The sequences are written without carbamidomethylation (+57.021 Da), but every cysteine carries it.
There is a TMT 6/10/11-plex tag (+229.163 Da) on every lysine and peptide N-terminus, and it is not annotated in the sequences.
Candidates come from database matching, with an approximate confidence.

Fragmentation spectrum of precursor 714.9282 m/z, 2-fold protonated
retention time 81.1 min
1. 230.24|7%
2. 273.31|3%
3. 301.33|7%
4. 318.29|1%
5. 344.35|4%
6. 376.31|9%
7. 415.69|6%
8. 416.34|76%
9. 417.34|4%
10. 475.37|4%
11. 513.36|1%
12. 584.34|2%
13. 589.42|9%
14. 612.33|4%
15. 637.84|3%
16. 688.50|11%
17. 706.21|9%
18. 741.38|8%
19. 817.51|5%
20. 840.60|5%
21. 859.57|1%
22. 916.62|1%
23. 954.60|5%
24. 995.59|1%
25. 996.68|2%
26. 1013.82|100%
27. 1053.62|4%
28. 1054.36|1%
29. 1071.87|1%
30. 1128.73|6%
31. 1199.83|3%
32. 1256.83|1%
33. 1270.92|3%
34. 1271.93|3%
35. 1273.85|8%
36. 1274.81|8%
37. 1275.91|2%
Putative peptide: ADPVEVNVK - secure
Modified residues: only the fixed ones | Protein match: ATP-dependent RNA helicase (PAPYR_11923, A0ABQ8U2U5) | Residues: 33-41 | Species: Paratrimastix pyriformis | Residues whose order the peaks leave open: none
Ion assignments: 273.31 -> a1; 301.33 -> b1; 376.31 -> y1; 416.34 -> b2; 417.34 -> b2 13C; 475.37 -> y2; 513.36 -> b3; 589.42 -> y3; 612.33 -> b4; 688.50 -> y4; 706.21 -> p-H2O++; 741.38 -> b5; 817.51 -> y5; 840.60 -> b6; 916.62 -> y6; 954.60 -> b7; 996.68 -> y7-NH3; 1013.82 -> y7; 1053.62 -> b8; 1128.73 -> y8

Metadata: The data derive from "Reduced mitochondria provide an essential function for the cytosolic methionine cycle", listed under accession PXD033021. The sample under study is from Paratrimastix pyriformis. Recorded for this sample: material: cells; tmt channels: differential centrifugation subcellular fractions (LOPIT). Proteolytic enzyme: trypsin. Instrument: Orbitrap Fusion; fragmentation: CID. Fragment m/z values are accurate only to about 0.5.